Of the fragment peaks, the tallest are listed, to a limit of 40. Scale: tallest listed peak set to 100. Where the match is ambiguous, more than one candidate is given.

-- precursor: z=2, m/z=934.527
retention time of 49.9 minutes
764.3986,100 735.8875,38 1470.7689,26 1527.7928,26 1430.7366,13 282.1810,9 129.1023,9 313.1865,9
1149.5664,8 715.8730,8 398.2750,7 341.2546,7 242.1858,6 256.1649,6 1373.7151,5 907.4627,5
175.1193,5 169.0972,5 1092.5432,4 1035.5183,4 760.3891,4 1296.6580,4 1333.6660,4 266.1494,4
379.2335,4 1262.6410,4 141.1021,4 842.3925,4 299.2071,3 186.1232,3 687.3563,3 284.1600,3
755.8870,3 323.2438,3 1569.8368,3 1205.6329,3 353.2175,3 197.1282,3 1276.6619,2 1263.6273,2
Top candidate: LKVPPAINQFTQALD(cam)R
Conf.: 70%
Observed mass: 1867.039 Da
Fragment ions:
- internal PA-CO, 141.10
- internal PA, 169.10
- y1, 175.12
- internal VP, 197.13
- b2, 242.19
- internal PPA, 266.15
- internal PAI, 282.18
- internal QAL, 313.19
- b3-H2O, 323.24
- b3, 341.25
- internal PPAI, 379.23
- y12^2, 715.87
- y13-NH3^2, 755.89
- y6, 760.39
- y13^2, 764.40
- y7, 907.46
- y8, 1035.52
- y9, 1149.57
- y10, 1262.64
- y12, 1430.74
- y13, 1527.79

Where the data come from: The sample material stems from Homo sapiens. Peptides were generated by digestion with trypsin. Spectra were recorded on Q Exactive HF using HCD fragmentation.